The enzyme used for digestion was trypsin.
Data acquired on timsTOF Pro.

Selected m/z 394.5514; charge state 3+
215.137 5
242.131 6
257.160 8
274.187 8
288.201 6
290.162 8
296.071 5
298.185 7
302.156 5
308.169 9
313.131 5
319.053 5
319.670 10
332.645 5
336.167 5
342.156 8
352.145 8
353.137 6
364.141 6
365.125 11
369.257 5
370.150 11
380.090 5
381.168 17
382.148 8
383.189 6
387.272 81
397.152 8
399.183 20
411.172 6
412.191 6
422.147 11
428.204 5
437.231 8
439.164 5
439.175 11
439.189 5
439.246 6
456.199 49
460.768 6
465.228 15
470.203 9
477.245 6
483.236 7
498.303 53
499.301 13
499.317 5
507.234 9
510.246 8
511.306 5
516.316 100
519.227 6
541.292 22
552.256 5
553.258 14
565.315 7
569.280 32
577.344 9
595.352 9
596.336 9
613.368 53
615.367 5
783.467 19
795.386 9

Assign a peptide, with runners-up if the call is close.
NFHGLPELVR
Match confidence: near certain, 99%

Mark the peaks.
{"y2-NH3": 257.160, "y2": 274.187, "y5-H2O 2+": 298.185, "int HGL": 308.169, "int FHG": 342.156, "b3-H2O": 381.168, "b3-NH3": 382.148, "y3": 387.272, "b3": 399.183, "a4": 428.204, "b4-NH3": 439.175, "b4": 456.199, "y8 2+": 460.768, "y4-H2O": 498.303, "y4": 516.316, "a5": 541.292, "b5-NH3": 552.256, "b5": 569.280, "y5-H2O": 595.352, "y5-NH3": 596.336, "y5": 613.368, "y7": 783.467, "b7": 795.386}

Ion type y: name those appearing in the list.
y2, y3, y4, y5, y7 and y8.

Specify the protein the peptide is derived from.
P-type domain-containing protein (XAT740_LOCUS31801, A0A815HZB2, Adineta ricciae), residues 378 to 387; number of other genes with the same peptide: 2.

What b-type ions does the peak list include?
b3, b4, b5 and b7.